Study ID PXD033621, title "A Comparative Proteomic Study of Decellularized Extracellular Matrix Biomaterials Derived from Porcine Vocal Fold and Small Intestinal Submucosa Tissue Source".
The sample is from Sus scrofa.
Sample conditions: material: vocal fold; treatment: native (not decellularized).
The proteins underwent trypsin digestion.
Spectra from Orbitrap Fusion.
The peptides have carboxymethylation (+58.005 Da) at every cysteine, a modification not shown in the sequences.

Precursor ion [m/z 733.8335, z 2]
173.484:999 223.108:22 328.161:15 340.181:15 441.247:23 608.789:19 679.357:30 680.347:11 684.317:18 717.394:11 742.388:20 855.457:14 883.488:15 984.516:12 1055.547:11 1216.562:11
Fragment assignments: y7+ 742.39, y8+ +I 855.46, y9+ +E 984.52, y10+ +A 1055.55, y11+ +C 1216.56, y11++ 608.79, a2+ 223.11
Peptide: SYCAEIAHNVSSK
Certainty: 90%
PTMs: only the fixed ones
Intensity explained: 9%
Cleavages seen: 5 of 12
Neutral mass: 1465.652 Da
Order not fixed by the main ion series: S1-Y2, A7-K13